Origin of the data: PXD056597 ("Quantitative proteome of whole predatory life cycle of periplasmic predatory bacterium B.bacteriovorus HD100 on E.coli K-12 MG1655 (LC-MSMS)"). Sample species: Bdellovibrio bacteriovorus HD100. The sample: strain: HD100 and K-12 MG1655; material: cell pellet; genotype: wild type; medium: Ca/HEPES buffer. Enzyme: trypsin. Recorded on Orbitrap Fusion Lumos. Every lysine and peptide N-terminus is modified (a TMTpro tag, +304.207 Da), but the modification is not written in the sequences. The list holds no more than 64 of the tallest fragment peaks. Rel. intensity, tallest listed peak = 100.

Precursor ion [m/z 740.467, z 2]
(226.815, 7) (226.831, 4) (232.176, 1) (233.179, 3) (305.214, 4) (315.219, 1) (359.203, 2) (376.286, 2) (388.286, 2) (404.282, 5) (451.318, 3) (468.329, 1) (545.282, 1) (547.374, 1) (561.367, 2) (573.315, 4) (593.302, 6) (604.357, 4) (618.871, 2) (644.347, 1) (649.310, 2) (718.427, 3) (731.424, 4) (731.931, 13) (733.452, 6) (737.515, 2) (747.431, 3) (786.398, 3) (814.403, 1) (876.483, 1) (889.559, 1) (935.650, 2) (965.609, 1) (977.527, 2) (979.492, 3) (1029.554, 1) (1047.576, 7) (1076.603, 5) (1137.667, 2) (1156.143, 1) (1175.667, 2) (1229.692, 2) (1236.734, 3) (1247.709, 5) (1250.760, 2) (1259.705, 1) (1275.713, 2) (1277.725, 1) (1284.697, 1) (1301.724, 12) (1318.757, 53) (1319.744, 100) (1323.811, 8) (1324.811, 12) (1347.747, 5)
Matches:
1. KVVWPSR, 90%
Formula: C57[13C]14H116N14[15N]4O15
Calculated mass: 1478.9219 Da
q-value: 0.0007
Source protein: Protein translocase subunit SecE (secE, Q6MJ01)
Protein positions: 82-88
Precursor neutral mass: 1478.919 Da
Residues the ladder does not order: P5-R7
Annotated peaks: 305.21 = cleaved tag | 359.20 = y3 | 545.28 = y4 | 561.37 = b4^2 | 644.35 = y5 | 737.52 = b1 | 935.65 = b3